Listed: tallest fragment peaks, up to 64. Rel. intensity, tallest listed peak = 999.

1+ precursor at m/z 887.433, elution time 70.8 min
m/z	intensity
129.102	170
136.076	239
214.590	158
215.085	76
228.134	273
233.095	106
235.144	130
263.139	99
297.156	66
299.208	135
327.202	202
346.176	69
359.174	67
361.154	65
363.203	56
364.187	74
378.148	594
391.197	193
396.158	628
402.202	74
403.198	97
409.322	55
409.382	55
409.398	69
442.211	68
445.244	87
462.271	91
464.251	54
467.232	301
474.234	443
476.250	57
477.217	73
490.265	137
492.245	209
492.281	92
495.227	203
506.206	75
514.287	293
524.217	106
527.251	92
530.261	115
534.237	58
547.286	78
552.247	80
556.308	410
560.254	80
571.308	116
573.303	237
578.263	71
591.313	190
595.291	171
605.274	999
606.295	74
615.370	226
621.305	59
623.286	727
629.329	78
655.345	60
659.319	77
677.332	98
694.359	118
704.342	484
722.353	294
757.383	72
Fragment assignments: 136.076: imm. Y, 228.134: internal VGA, 233.095: b2, 327.202: internal VGAV, 346.176: internal TYV-H2O, 364.187: internal TYV, 391.197: internal YVGA, 396.158: b3, 467.232: a4, 477.217: b4-H2O, 492.281: y5, 495.227: b4, 534.237: b5-H2O, 552.247: b5, 595.291: a6, 605.274: b6-H2O, 623.286: b6, 655.345: y6, 694.359: a7, 704.342: b7-H2O, 722.353: b7
Likeliest peptide: MTYVGAVF
Confidence: 99%
Molecular formula: C42H62N8O11S; Matched intensity: 49%; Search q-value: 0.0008; From protein: Reticulon-3 (RTN3, O95197); Precursor neutral mass: 886.426 Da

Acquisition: Species listed for the study: Homo sapiens and Human immunodeficiency virus 1. Keep in mind that nobody digested this sample with a protease before measuring it. Measured on Q Exactive HF.